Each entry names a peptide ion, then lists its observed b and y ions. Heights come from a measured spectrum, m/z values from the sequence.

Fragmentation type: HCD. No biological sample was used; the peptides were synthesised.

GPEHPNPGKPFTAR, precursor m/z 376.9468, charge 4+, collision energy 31
(155.081, 7) [b2]
(175.119, 8) [y1]
(246.156, 5) [y2]
(284.124, 1) [b3]
(291.836, 3) [y8+++]
(296.166, 22) [y5++]
(347.204, 19) [y3]
(360.214, 3) [y6++]
(362.201, 4) [y10+++]
(365.169, 3) [b7++]
(388.724, 2) [y7++]
(407.888, 1) [y11+++]
(421.183, 4) [b4]
(437.251, 34) [y8++]
(450.902, 1) [y12+++]
(494.272, 28) [y4]
(542.799, 7) [y10++]
(591.325, 100) [y5]
(632.279, 3) [b6]
(719.420, 3) [y6]
(729.331, 1) [b7]
(776.441, 9) [y7]
(873.494, 11) [y8]

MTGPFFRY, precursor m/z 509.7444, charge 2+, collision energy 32
(182.081, 9) [y1]
(233.095, 14) [b2]
(290.117, 1) [b3]
(338.182, 6) [y2]
(365.190, 34) [y5++]
(393.700, 4) [y6++]
(485.251, 22) [y3]
(632.319, 30) [y4]
(729.372, 29) [y5]
(786.393, 100) [y6]
(887.441, 58) [y7]

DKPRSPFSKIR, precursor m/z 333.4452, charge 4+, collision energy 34
(144.605, 1) [y2++]
(175.119, 60) [y1]
(208.653, 4) [y3++]
(244.129, 3) [b2]
(249.145, 6) [b4++]
(252.169, 10) [y4++]
(288.203, 100) [y2]
(292.661, 21) [b5++]
(325.703, 1) [y5++]
(341.188, 35) [b6++]
(363.217, 65) [y9+++]
(374.229, 5) [y6++]
(405.916, 2) [y10+++]
(414.722, 3) [b7++]
(416.298, 33) [y3]
(417.745, 2) [y7++]
(495.796, 3) [y8++]
(503.330, 58) [y4]
(544.322, 15) [y9++]
(584.315, 2) [b5]
(650.398, 8) [y5]
(747.451, 2) [y6]

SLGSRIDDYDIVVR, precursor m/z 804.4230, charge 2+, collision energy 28
(175.119, 39) [y1]
(258.145, 2) [b3]
(274.187, 4) [y2]
(373.256, 6) [y3]
(486.340, 98) [y4]
(501.278, 7) [b5]
(561.757, 7) [b10++]
(601.367, 3) [y5]
(614.362, 2) [b6]
(618.299, 6) [b11++]
(667.833, 3) [b12++]
(704.365, 6) [y12++]
(729.389, 40) [b7]
(760.907, 2) [y13++]
(764.430, 94) [y6]
(844.416, 100) [b8]
(879.457, 34) [y7]
(994.484, 13) [y8]
(1107.568, 12) [y9]
(1122.506, 81) [b10]
(1235.590, 13) [b11]
(1334.659, 14) [b12]
(1433.727, 19) [b13]

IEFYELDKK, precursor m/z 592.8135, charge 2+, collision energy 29
(147.113, 7) [y1]
(243.134, 82) [b2]
(275.208, 34) [y2]
(390.202, 6) [b3]
(390.235, 6) [y3]
(398.216, 2) [y6++]
(471.750, 21) [y7++]
(503.319, 14) [y4]
(536.271, 12) [y8++]
(553.266, 5) [b4]
(632.361, 22) [y5]
(682.308, 3) [b5]
(795.425, 37) [y6]
(910.419, 2) [b7]
(942.493, 100) [y7]
(1071.536, 34) [y8]

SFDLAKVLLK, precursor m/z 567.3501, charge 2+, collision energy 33
(147.113, 48) [y1]
(235.108, 39) [b2]
(260.197, 24) [y2]
(336.244, 2) [y6++]
(350.135, 80) [b3]
(373.281, 19) [y3]
(392.786, 11) [y7++]
(450.300, 30) [y8++]
(463.219, 10) [b4]
(472.349, 17) [y4]
(523.834, 25) [y9++]
(534.256, 8) [b5]
(600.444, 25) [y5]
(662.351, 4) [b6]
(671.481, 64) [y6]
(761.419, 25) [b7]
(784.565, 36) [y7]
(874.503, 25) [b8]
(899.592, 100) [y8]
(987.587, 9) [b9]

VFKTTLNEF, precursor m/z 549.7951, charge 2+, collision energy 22
(166.086, 67) [y1]
(247.144, 42) [b2]
(295.129, 18) [y2]
(375.239, 8) [b3]
(402.734, 7) [b7++]
(409.172, 19) [y3]
(467.256, 45) [b8++]
(476.287, 6) [b4]
(500.261, 5) [y8++]
(522.256, 10) [y4]
(577.334, 8) [b5]
(623.304, 5) [y5]
(690.419, 30) [b6]
(724.351, 13) [y6]
(804.461, 36) [b7]
(852.446, 100) [y7]
(933.504, 51) [b8]
(999.515, 38) [y8]

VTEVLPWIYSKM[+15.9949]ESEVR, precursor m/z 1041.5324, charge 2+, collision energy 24
(330.166, 17) [b3]
(429.234, 50) [b4]
(542.318, 17) [b5]
(770.877, 83) [y12++]
(827.419, 17) [y13++]
(1144.530, 17) [y9]
(1540.746, 100) [y12]

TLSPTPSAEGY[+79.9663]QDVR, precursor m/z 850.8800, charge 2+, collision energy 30
(175.119, 9) [y1]
(215.139, 15) [b2]
(274.187, 41) [y2]
(601.248, 100) [y10++]
(651.772, 17) [y11++]
(700.298, 30) [y12++]
(743.814, 33) [y13++]
(817.324, 22) [y6]
(946.367, 5) [y7]
(1017.404, 13) [y8]
(1104.436, 20) [y9]
(1201.489, 78) [y10]
(1302.536, 6) [y11]
(1399.589, 16) [y12]
(1486.621, 5) [y13]

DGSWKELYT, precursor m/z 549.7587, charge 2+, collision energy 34
(120.066, 100) [y1]
(173.056, 16) [b2]
(260.088, 10) [b3]
(283.129, 28) [y2]
(352.156, 2) [b6++]
(446.167, 6) [b4]
(574.262, 7) [b5]
(653.350, 8) [y5]
(703.305, 30) [b6]
(816.389, 41) [b7]
(839.430, 4) [y6]
(979.452, 5) [b8]

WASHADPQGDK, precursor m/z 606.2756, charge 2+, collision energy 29
(147.113, 8) [y1]
(258.124, 15) [b2]
(262.140, 3) [y2]
(319.161, 14) [y3]
(345.156, 5) [b3]
(434.201, 26) [y8++]
(477.717, 55) [y9++]
(482.215, 9) [b4]
(513.236, 22) [y10++]
(544.273, 100) [y5]
(553.252, 6) [b5]
(659.299, 14) [y6]
(668.279, 48) [b6]
(730.337, 26) [y7]
(867.396, 14) [y8]
(893.390, 5) [b8]
(954.428, 28) [y9]
(1025.465, 8) [y10]
(1065.438, 5) [b10]

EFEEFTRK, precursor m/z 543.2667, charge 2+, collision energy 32
(147.113, 12) [y1]
(276.169, 15) [y4++]
(277.118, 46) [b2]
(303.214, 18) [y2]
(340.690, 13) [y5++]
(404.262, 55) [y3]
(405.211, 32) [y6++]
(406.161, 12) [b3]
(478.745, 44) [y7++]
(535.203, 1) [b4]
(551.330, 100) [y4]
(680.373, 85) [y5]
(809.415, 90) [y6]
(939.421, 6) [b7]
(956.484, 6) [y7]